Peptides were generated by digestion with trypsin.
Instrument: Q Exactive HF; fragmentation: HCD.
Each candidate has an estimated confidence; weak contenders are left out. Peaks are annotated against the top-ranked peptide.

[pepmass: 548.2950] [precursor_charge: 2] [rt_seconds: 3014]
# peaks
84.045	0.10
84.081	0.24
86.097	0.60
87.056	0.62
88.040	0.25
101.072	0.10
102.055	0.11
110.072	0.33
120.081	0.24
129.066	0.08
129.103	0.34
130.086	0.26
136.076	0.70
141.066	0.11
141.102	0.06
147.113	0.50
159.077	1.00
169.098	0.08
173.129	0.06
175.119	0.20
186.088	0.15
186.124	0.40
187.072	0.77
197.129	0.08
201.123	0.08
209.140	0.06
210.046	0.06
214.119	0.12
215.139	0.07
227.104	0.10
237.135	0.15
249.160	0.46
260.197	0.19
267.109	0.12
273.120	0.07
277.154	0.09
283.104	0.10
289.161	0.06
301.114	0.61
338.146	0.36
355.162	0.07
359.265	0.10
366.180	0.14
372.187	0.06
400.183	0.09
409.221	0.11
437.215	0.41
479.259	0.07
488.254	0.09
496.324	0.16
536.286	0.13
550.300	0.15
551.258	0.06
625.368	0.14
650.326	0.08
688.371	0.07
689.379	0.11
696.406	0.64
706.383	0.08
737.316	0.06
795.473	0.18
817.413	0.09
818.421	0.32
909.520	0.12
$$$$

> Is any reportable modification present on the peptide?
None.

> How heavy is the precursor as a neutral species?
Computed: 1094.575 Da. Method: (m/z − 1.00728) × 2.

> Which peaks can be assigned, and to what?
imm. E-H2O = 84.045; imm. K-NH3 = 84.081; imm. L/I = 86.097; imm. N = 87.056; a1 = 88.040; imm. E = 102.055; imm. H = 110.072; y1-H2O = 129.103; y1-NH3 = 130.086; y1 = 147.113; a2 = 159.077; internal-AN = 186.088; internal-NV-CO = 186.124; b2 = 187.072; internal-HV-CO = 209.140; internal-NV = 214.119; internal-HV = 237.135; y2 = 260.197; internal-EH = 267.109; a3 = 273.120; b3-H2O = 283.104; b3 = 301.114; internal-AEH = 338.146; y3 = 359.265; internal-EHV = 366.180; a4 = 372.187; b4 = 400.183; internal-VAEH = 437.215; internal-EHVL = 479.259; y4 = 496.324; y5 = 625.368; y6 = 696.406; b7 = 737.316; y7 = 795.473; y8 = 909.520

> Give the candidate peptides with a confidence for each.
DANVAEHVLK (prob. 99%)

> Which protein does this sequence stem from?
DNA replication licensing factor MCM3 (mcm-3, Q9XVR7, Caenorhabditis elegans), residues 497 to 506.

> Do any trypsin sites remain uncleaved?
None present.